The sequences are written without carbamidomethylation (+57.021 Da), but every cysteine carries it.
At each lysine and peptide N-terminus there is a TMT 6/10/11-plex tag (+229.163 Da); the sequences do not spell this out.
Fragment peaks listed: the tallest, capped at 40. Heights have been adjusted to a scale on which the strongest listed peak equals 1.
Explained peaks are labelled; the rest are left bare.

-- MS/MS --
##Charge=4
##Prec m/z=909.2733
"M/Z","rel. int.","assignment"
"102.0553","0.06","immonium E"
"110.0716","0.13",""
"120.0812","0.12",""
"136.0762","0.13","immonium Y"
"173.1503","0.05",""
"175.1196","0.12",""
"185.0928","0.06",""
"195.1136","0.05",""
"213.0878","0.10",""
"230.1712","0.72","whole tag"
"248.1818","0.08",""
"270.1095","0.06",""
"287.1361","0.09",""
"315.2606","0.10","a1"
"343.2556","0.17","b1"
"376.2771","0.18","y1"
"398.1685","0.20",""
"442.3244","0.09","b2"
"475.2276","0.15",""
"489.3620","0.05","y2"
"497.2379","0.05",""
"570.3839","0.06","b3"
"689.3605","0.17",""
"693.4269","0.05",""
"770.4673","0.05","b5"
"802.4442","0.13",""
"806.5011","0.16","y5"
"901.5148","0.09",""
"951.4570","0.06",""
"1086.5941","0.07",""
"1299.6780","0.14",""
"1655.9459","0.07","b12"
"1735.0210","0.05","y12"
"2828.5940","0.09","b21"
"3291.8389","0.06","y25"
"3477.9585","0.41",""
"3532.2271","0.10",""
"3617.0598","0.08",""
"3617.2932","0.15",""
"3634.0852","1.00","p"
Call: IVQAEGEAEAAKMLGEALSKNPGYIK - fairly confident, 90%
Mods: only the fixed ones; Elemental formula: C151[13C]16H277N35[15N]4O47S; Mass error: +0.5 ppm; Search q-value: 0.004; Protein match: Prohibitin-2 (PHB2, Q99623)

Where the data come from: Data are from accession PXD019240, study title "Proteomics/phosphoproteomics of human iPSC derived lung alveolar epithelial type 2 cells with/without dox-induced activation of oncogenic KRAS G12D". Sample species: Homo sapiens. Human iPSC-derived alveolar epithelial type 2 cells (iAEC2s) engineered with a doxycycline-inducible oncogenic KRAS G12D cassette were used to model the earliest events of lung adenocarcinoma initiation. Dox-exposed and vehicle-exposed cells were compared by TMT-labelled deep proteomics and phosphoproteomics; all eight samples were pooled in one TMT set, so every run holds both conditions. Digestion was done with trypsin. The mass spectrometer was Q Exactive HF-X. Fragment peaks have been charge-reduced to 1+ wherever their charge could be determined.